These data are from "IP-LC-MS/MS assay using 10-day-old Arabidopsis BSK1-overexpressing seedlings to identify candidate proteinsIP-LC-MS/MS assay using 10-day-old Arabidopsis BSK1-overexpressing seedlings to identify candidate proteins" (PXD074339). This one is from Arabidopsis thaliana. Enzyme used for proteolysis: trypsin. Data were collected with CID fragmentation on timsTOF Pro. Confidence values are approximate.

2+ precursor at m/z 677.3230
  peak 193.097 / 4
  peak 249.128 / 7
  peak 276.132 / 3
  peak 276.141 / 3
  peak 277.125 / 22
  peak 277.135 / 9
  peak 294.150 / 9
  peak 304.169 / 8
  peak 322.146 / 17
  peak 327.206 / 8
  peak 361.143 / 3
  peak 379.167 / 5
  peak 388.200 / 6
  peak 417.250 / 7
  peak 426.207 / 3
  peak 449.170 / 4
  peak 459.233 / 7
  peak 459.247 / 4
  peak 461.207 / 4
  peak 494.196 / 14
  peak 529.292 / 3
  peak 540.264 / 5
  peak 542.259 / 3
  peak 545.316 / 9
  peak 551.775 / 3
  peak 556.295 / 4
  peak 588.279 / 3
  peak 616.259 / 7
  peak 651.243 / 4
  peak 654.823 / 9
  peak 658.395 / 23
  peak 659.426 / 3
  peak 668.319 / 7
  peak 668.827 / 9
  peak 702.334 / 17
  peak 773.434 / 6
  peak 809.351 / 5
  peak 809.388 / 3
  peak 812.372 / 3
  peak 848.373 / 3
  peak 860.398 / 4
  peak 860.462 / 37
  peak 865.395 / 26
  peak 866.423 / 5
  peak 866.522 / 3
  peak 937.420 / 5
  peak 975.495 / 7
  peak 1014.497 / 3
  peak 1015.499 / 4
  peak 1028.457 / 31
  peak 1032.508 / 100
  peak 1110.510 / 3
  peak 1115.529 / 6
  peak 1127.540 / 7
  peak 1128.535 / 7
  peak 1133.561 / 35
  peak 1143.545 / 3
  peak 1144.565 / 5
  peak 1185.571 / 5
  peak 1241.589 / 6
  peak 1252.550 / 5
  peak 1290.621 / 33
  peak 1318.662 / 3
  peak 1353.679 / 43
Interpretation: [Carbamidomethyl]-YTGDSDLQLER
Estimated confidence: probable
PTMs: carbamidomethylation on the N-terminus | Calculated monoisotopic mass: 1352.6208 Da | Error: +7.8 ppm | Intensity explained: 47% | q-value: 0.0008 | Neutral mass: 1352.631 Da | Order not fixed by the main ion series: E10-R11
Fragment matches:
  peak 193.097 / 4 "a1"
  peak 249.128 / 7 "unknown"
  peak 276.132 / 3 "unknown"
  peak 276.141 / 3 "unknown"
  peak 277.125 / 22 "unknown"
  peak 277.135 / 9 "unknown"
  peak 294.150 / 9 "a2"
  peak 304.169 / 8 "y2"
  peak 322.146 / 17 "b2"
  peak 327.206 / 8 "unknown"
  peak 361.143 / 3 "TGDS internal"
  peak 379.167 / 5 "b3"
  peak 388.200 / 6 "unknown"
  peak 417.250 / 7 "y3"
  peak 426.207 / 3 "unknown"
  peak 449.170 / 4 "unknown"
  peak 459.233 / 7 "unknown"
  peak 459.247 / 4 "unknown"
  peak 461.207 / 4 "unknown"
  peak 494.196 / 14 "b4"
  peak 529.292 / 3 "unknown"
  peak 540.264 / 5 "unknown"
  peak 542.259 / 3 "unknown"
  peak 545.316 / 9 "y4"
  peak 551.775 / 3 "unknown"
  peak 556.295 / 4 "unknown"
  peak 588.279 / 3 "unknown"
  peak 616.259 / 7 "unknown"
  peak 651.243 / 4 "unknown"
  peak 654.823 / 9 "unknown"
  peak 658.395 / 23 "y5"
  peak 659.426 / 3 "unknown"
  peak 668.319 / 7 "parent-H2O²⁺"
  peak 668.827 / 9 "parent-H2O²⁺+i"
  peak 702.334 / 17 "unknown"
  peak 773.434 / 6 "y6"
  peak 809.351 / 5 "b7"
  peak 809.388 / 3 "unknown"
  peak 812.372 / 3 "unknown"
  peak 848.373 / 3 "unknown"
  peak 860.398 / 4 "unknown"
  peak 860.462 / 37 "y7"
  peak 865.395 / 26 "unknown"
  peak 866.423 / 5 "unknown"
  peak 866.522 / 3 "unknown"
  peak 937.420 / 5 "unknown"
  peak 975.495 / 7 "y8"
  peak 1014.497 / 3 "y9-H2O"
  peak 1015.499 / 4 "y9-NH3"
  peak 1028.457 / 31 "unknown"
  peak 1032.508 / 100 "y9"
  peak 1110.510 / 3 "unknown"
  peak 1115.529 / 6 "unknown"
  peak 1127.540 / 7 "unknown"
  peak 1128.535 / 7 "unknown"
  peak 1133.561 / 35 "y10"
  peak 1143.545 / 3 "unknown"
  peak 1144.565 / 5 "unknown"
  peak 1185.571 / 5 "unknown"
  peak 1241.589 / 6 "unknown"
  peak 1252.550 / 5 "unknown"
  peak 1290.621 / 33 "unknown"
  peak 1318.662 / 3 "unknown"
  peak 1353.679 / 43 "unknown"